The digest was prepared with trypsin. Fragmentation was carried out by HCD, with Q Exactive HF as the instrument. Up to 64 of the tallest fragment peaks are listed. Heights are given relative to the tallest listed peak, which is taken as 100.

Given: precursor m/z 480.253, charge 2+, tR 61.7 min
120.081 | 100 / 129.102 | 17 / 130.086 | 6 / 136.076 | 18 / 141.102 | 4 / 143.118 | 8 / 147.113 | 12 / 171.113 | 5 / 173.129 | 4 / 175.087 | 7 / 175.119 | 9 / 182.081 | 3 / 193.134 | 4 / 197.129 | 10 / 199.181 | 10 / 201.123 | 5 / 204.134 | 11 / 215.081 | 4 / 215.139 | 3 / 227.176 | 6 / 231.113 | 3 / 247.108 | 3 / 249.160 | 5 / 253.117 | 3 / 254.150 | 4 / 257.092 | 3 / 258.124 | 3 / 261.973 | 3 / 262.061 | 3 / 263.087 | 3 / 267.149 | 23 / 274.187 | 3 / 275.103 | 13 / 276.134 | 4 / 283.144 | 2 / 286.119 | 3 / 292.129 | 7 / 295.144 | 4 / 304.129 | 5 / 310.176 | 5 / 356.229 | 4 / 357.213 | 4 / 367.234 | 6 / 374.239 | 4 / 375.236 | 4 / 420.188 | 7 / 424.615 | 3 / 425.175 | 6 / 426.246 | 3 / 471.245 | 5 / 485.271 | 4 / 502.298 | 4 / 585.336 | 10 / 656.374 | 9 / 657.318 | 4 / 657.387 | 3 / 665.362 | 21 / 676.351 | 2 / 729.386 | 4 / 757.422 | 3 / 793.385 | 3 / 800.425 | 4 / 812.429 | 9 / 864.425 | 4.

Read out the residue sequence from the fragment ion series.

At charge 2+, a precursor m/z of 480.253 gives a neutral mass of 958.491 Da.

y ladder (C-terminus first), start = water + proton (19.018):
y1 147.113: +128.095 = K
y3 374.239: +227.126 = a gap that could be A + R, or L/I + N, or Q + V
y4 502.298: +128.059 = Q
y5 665.362: +163.064 = Y
y6 812.429: +147.067 = F
Difference between MH+ and the last y ion: 147.07 = F

Result: FFYQ(227.126 Da)K, incomplete where a mass is shown.

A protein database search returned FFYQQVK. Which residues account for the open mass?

Gap 227.126 -> QV (227.127)
Peptide mass: 958.491 Da (calculated).

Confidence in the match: 99%
Marked peaks:
imm F: 120.081
y1-H2O: 129.102
y1-NH3: 130.086
imm Y: 136.076
y1: 147.113
a2: 267.149
int. YQ: 292.129
b2: 295.144
y3-H2O: 356.229
y3-NH3: 357.213
y3: 374.239
int. YQQ: 420.188
p-H2O^2+: 471.245
y4-NH3: 485.271
y4: 502.298
y5: 665.362
y6: 812.429